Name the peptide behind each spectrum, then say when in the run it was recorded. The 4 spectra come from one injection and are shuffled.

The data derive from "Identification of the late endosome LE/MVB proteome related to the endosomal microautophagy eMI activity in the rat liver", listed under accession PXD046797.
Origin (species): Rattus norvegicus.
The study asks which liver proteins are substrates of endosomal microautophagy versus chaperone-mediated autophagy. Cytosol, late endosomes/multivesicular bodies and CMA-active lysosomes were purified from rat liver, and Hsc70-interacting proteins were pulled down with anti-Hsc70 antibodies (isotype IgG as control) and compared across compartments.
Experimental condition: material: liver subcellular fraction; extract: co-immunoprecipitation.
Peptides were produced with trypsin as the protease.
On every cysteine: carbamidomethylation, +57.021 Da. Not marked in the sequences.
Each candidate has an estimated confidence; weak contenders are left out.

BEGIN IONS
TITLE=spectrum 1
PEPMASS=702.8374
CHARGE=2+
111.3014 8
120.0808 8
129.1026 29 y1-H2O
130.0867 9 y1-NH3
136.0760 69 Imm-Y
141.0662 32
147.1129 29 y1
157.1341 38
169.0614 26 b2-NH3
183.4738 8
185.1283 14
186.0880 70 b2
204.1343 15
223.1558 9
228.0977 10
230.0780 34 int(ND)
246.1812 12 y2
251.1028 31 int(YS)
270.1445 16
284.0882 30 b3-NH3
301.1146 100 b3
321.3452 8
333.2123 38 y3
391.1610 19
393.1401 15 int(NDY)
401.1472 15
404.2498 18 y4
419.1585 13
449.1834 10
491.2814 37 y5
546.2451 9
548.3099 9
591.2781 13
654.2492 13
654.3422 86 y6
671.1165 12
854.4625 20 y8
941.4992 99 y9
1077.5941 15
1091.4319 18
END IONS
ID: ANDYSTVYSASVK
Est. probability: 99%
Retention time: 27.8 min

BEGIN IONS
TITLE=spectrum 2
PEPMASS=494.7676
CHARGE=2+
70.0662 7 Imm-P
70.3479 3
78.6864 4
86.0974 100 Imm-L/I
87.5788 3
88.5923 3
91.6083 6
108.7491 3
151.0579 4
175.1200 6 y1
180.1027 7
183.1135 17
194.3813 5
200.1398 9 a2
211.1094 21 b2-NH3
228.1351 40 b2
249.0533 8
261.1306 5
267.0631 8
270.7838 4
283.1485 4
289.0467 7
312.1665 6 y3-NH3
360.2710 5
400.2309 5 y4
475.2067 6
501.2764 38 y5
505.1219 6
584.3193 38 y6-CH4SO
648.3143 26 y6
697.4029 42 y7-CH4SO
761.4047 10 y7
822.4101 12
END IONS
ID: LNIM(+15.99)TAGPR
Est. probability: 99%
Retention time: 26.2 min

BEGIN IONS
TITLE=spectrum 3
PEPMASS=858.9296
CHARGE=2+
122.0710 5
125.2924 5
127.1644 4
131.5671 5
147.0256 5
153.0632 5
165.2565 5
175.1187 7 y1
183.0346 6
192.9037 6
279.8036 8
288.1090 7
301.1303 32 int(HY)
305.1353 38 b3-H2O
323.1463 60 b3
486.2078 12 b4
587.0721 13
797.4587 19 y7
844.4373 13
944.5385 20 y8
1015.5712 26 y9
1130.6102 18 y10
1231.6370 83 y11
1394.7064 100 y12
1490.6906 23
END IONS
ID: GQHYTDAFAQVNPLR
Est. probability: 99%
Retention time: 35.8 min

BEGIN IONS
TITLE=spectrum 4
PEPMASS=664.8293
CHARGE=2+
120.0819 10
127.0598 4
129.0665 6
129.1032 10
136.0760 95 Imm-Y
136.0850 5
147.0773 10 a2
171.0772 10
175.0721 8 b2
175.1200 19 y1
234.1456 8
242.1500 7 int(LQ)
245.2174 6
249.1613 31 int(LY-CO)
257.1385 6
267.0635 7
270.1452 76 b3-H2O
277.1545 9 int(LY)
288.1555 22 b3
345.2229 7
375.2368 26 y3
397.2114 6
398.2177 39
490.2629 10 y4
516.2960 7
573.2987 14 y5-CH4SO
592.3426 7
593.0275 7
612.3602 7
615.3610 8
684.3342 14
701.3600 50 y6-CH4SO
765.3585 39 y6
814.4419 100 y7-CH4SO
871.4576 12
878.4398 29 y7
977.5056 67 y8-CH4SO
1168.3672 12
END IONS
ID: SSLYLQM(+15.99)DSLR
Est. probability: 99%
Retention time: 32.4 min